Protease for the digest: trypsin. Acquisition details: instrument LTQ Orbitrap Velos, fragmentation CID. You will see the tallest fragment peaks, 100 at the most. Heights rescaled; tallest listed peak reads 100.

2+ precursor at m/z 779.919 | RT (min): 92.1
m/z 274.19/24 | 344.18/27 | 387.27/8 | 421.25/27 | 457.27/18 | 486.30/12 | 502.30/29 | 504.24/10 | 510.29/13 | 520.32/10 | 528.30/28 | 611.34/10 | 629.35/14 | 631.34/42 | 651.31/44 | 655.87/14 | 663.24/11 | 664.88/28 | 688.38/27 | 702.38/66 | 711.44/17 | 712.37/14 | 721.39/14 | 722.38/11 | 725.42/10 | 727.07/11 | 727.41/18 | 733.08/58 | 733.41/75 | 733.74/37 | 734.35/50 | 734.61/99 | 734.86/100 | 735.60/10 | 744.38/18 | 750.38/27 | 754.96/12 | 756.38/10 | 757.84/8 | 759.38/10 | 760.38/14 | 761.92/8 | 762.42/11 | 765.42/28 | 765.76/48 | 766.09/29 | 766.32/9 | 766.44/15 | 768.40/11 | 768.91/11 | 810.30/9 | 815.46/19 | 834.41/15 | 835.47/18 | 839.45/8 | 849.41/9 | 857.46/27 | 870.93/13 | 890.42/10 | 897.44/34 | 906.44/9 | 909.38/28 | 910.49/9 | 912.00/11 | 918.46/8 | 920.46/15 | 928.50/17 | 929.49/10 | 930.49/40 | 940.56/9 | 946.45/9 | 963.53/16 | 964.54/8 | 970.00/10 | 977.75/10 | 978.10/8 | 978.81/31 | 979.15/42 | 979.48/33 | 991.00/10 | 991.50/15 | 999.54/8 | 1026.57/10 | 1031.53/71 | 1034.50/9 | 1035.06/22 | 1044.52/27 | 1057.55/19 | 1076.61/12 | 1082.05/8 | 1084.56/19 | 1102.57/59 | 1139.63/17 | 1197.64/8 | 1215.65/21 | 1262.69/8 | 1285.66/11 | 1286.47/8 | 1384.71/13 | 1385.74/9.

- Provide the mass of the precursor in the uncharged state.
  1557.823 Da, from (m/z − 1.00728) × 2.

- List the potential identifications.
  TELLATDIAEDLVR (99%)

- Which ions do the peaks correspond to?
  274.19,y2
344.18,b3
387.27,y3
457.27,b4
502.30,y4
510.29,b5-H2O
528.30,b5
611.34,b6-H2O
629.35,b6
631.34,y5
655.87,y12-H2O²⁺
664.88,y12²⁺
702.38,y6
744.38,b7
815.46,y7
839.45,b8-H2O
857.46,b8
910.49,b9-H2O
928.50,b9
930.49,y8
1031.53,y9
1057.55,b10
1084.56,y10-H2O
1102.57,y10
1197.64,y11-H2O
1215.65,y11
1285.66,b12
1384.71,b13